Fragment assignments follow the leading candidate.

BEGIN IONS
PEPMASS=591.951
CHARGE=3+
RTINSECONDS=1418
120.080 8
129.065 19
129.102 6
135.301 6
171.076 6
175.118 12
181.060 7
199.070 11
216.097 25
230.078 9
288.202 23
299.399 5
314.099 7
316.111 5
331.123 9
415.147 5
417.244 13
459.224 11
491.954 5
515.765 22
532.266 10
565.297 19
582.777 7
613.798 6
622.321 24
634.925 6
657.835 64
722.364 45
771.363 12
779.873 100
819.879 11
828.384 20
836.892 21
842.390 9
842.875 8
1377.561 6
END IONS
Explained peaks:
175.118  y1
288.202  y2
417.244  y3
532.266  y4
459.224  y7^2
515.765  y8^2
565.297  y9^2
622.321  y10^2
657.835  y11^2
722.364  y12^2
779.873  y13^2
836.892  y14^2
216.097  b2
331.123  b3
771.363  y13-NH3^2
828.384  y14-NH3^2
199.070  b2-NH3
314.099  b3-NH3
230.078  int ND
316.111  int DEA
Sequences that fit:
  TNDEANVIRNDDEIR, probability 99%
Modified residues: none; Elemental formula: C70H116N24O30; Share of listed intensity explained: 79%; Cleavages seen: 12 of 14; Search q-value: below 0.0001; Source protein: DNA-directed RNA polymerase II subunit RPB7 (rpb-7, Q9N3C9); Location: 153-167; Species: Caenorhabditis elegans; Neutral mass: 1772.831 Da

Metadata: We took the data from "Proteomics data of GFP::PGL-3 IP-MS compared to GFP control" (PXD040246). Organism(s): Caenorhabditis elegans. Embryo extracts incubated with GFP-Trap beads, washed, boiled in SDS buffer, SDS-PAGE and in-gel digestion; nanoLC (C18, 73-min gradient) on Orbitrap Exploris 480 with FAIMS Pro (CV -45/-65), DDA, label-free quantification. Sample details: material: embryos; treatment: heat stress (26 °C); extract: GFP-Trap immunoprecipitation. Protein cleavage by trypsin. The instrument in this experiment was Orbitrap Exploris 480; ions were fragmented by HCD.